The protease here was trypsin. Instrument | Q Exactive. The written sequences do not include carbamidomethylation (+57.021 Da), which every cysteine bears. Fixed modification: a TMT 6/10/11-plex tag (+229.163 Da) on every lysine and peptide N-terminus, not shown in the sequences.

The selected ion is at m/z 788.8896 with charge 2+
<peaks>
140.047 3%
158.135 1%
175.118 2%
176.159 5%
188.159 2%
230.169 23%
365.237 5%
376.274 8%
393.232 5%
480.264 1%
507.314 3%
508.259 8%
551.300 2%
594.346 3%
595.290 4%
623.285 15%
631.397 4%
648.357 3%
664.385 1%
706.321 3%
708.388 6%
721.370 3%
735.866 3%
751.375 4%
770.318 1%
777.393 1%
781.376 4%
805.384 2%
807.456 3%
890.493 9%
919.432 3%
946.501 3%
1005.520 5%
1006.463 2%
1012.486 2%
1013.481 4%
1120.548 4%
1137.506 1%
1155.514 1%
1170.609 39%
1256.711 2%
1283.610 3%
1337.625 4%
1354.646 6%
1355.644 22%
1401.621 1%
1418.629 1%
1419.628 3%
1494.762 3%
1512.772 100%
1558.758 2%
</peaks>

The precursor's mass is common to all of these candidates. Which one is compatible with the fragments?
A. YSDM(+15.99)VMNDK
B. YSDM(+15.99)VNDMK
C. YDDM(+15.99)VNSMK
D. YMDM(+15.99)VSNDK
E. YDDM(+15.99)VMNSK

Result: C, YDDM(+15.99)VNSMK.

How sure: 99%
Peak identities:
m/z 230.169: intact tag
m/z 365.237: a1
m/z 376.274: y1
m/z 393.232: b1
m/z 480.264: a2
m/z 507.314: y2
m/z 508.259: b2
m/z 594.346: y3
m/z 595.290: a3
m/z 623.285: b3
m/z 706.321: b4-CH4SO
m/z 708.388: y4
m/z 770.318: b4
m/z 805.384: b5-CH4SO
m/z 807.456: y5
m/z 890.493: y6-CH4SO
m/z 919.432: b6-CH4SO
m/z 1005.520: y7-CH4SO
m/z 1006.463: b7-CH4SO
m/z 1120.548: y8-CH4SO
m/z 1137.506: b8-CH4SO